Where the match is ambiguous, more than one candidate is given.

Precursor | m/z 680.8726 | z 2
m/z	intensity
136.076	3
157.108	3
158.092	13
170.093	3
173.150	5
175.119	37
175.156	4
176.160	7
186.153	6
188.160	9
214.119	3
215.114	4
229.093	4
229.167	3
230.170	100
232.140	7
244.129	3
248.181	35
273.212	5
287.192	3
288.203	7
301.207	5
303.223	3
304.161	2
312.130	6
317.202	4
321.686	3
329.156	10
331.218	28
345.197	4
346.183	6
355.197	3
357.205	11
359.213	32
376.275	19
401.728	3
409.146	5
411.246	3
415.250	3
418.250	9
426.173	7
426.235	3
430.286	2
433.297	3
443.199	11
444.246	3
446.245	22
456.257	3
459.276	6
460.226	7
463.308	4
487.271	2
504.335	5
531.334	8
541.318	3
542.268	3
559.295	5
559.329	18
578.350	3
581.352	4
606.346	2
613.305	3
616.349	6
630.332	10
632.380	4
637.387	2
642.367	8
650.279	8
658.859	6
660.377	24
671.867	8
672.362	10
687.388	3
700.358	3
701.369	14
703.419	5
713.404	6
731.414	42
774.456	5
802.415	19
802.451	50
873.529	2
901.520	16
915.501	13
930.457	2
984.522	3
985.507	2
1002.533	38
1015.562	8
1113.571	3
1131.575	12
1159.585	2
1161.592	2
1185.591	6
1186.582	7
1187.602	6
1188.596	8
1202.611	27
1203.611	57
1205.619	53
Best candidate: (tmt)-ESLTAAVNNGR, confident, 99%
Theoretical neutral mass: 1359.7309 Da; Mass error: -0.2 ppm; Backbone bonds with an ion: 10 of 10; Source protein: Gamma-glutamyl transpeptidase, isoform A (Ggt-1, Q9VWT3); Species: Drosophila melanogaster
Fragment ions:
* 175.12 = y1
* 232.14 = y2
* 346.18 = y3
* 460.23 = y4
* 559.30 = y5
* 630.33 = y6
* 701.37 = y7
* 802.42 = y8
* 915.50 = y9
* 1002.53 = y10
* 359.21 = b1
* 446.25 = b2
* 559.33 = b3
* 660.38 = b4
* 731.41 = b5
* 802.45 = b6
* 901.52 = b7
* 1015.56 = b8
* 157.11 = y1-H2O
* 158.09 = y1-NH3
* 215.11 = y2-NH3
* 329.16 = y3-NH3
* 443.20 = y4-NH3
* 542.27 = y5-NH3
* 613.31 = y6-NH3
* 984.52 = y10-H2O
* 985.51 = y10-NH3
* 541.32 = b3-H2O
* 642.37 = b4-H2O
* 713.40 = b5-H2O
* 331.22 = a1
* 418.25 = a2
* 531.33 = a3
* 632.38 = a4
* 703.42 = a5
* 774.46 = a6
* 873.53 = a7
* 671.87 = precursor-H2O++
* 672.36 = precursor-NH3++
* 214.12 = VN internal
* 229.09 = NN internal
* 244.13 = TAA internal
* 230.17 = intact tag

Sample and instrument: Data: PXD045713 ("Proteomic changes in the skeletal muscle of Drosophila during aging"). Species: Drosophila melanogaster. Recorded for this sample: run type: fraction series; strain: w1118; material: thorax (skeletal muscle), male; mixed conditions: age 1 week and 8 weeks; fraction: 14. The digesting enzyme was trypsin. Run on Orbitrap Fusion, fragmented with HCD.